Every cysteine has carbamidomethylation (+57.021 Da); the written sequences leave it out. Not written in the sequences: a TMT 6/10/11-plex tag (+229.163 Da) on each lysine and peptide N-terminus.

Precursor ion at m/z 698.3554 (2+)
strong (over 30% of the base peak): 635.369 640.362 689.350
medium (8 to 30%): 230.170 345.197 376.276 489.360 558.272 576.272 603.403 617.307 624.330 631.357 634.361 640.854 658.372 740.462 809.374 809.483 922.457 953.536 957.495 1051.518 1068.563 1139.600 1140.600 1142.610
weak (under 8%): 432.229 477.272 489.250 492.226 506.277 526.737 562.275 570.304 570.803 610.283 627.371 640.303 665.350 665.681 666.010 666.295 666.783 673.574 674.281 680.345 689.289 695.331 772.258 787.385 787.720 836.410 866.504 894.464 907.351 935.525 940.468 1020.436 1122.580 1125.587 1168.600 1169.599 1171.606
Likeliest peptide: DSGS[+79.9663]HNLK [99%]
Elemental formula: C50[13C]8H97N14[15N]2O21P
Precursor mass error: +0.1 ppm
Bonds covered: 7 of 7
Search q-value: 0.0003
Protein's organism: Plasmodium falciparum
Peak annotations: {"cleaved tag": 230.170, "b1": 345.197, "y1": 376.276, "b2": 432.229, "y7-98^2": 477.272, "b3": 489.250, "y2": 489.360, "b4-98": 558.272, "y3": 603.403, "precursor-18^2": 689.350, "b5-98": 695.331, "y4": 740.462, "b6-98": 809.374, "y5-98": 809.483, "y6-98": 866.504, "b6": 907.351, "b7-98": 922.457, "y7-98": 953.536, "b7": 1020.436, "y7": 1051.518}

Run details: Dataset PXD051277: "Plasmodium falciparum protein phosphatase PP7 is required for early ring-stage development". Sample origin: Plasmodium falciparum 3D7. Saponin-lysed schizont pellets, urea lysis, LysC/trypsin digestion, TMT10plex labelling and pooling, SMOAC (TiO2 then Fe-NTA) phosphopeptide enrichment, basic reversed-phase fractionation; Orbitrap Eclipse with HCD MS2 or SPS-MS3 acquisition. Recorded for this sample: strain: 3D7 DiCre PP7-HA:loxP; material: schizonts (saponin-lysed parasite pellet); medium: RPMI 1640 with Albumax II in human erythrocytes; extract: SMOAC phosphopeptide enrichment, basic reversed-phase fractionation; tmt channels: vehicle (DMSO) vs rapamycin-induced PP7 disruption, 5 each; fraction: fraction 4. The peptides come from proteins digested with trypsin. Acquisition details: instrument Orbitrap Eclipse, fragmentation CID.